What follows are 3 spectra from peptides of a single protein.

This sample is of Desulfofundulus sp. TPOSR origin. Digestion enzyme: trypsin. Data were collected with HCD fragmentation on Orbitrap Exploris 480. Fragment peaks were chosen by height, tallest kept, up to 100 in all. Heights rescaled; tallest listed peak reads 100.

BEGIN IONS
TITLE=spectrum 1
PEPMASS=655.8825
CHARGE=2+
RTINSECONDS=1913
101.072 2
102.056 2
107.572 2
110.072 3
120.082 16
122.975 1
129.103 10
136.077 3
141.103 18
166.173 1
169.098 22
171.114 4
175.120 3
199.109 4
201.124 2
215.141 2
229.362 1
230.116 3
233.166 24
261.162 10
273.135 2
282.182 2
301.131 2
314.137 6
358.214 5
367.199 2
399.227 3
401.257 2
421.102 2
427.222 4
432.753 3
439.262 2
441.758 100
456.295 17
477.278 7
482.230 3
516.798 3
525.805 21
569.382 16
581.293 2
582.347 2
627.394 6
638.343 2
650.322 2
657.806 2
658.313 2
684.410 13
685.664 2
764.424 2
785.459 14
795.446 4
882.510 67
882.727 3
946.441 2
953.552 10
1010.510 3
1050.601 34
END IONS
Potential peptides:
1. FLPAPTDIPAIR - secure, 99%
Labelled peaks: [(175.120, "y1"), (456.295, "y4"), (569.382, "y5"), (684.410, "y6"), (785.459, "y7"), (882.510, "y8"), (441.758, "y8 2+"), (953.552, "y9"), (477.278, "y9 2+"), (1050.601, "y10"), (525.805, "y10 2+"), (582.347, "y11 2+"), (261.162, "b2"), (358.214, "b3"), (432.753, "y8-H2O 2+"), (516.798, "y10-H2O 2+"), (233.166, "a2"), (141.103, "internal-PA-CO"), (169.098, "internal-PA"), (171.114, "internal-PT-CO"), (199.109, "internal-PT"), (282.182, "internal-LPA"), (314.137, "internal-PTD"), (367.199, "internal-PAPT"), (427.222, "internal-PTDI"), (482.230, "internal-PAPTD"), (120.082, "imm. F")]

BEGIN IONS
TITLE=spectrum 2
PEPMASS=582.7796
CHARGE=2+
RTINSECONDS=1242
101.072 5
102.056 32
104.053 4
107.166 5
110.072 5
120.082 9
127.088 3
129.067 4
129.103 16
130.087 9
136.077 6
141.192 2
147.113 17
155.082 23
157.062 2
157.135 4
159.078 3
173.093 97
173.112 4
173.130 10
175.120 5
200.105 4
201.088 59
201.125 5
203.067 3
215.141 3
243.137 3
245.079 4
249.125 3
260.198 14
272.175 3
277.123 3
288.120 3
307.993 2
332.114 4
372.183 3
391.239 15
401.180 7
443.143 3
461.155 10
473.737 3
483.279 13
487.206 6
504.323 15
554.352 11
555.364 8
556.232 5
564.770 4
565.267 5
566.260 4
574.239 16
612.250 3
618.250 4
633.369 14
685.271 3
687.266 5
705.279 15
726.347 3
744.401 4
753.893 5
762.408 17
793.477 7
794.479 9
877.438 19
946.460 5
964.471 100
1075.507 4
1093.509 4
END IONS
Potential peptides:
1. AESDEELMIK - secure, 99%
Labelled peaks: [(147.113, "y1"), (260.198, "y2"), (391.239, "y3"), (504.323, "y4"), (633.369, "y5"), (762.408, "y6"), (877.438, "y7"), (964.471, "y8"), (1093.509, "y9"), (201.088, "b2"), (288.120, "b3"), (129.103, "y1-H2O"), (130.087, "y1-NH3"), (744.401, "y6-H2O"), (946.460, "y8-H2O"), (473.737, "y8-H2O 2+"), (1075.507, "y9-H2O"), (173.093, "a2"), (203.067, "internal-SD"), (215.141, "internal-EL-CO"), (243.137, "internal-EL"), (245.079, "internal-DE"), (461.155, "internal-ESDE"), (487.206, "internal-DEEL"), (102.056, "imm. E"), (104.053, "imm. M")]

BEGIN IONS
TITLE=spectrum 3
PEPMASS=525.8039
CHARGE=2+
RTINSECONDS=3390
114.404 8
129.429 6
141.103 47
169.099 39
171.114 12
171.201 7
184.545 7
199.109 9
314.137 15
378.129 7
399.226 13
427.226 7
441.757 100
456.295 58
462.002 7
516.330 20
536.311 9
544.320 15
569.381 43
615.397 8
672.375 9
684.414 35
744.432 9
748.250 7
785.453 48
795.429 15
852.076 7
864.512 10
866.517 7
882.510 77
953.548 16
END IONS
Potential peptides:
1. PAPTDIPAIR - secure, 99%
Labelled peaks: [(456.295, "y4"), (569.381, "y5"), (684.414, "y6"), (785.453, "y7"), (882.510, "y8"), (441.757, "y8 2+"), (953.548, "y9"), (169.099, "b2"), (864.512, "y8-H2O"), (141.103, "a2"), (171.114, "internal-PT-CO"), (199.109, "internal-PT"), (314.137, "internal-PTD")]

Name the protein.
Elongation factor G (fusA, A0A1M6LYS9, Desulfofundulus thermosubterraneus).

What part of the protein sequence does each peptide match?
AESDEELMIK (219-228), FLPAPTDIPAIR (277-288), PAPTDIPAIR (279-288).

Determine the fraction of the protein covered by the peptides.
Of 691 residues, they cover 22 (3%).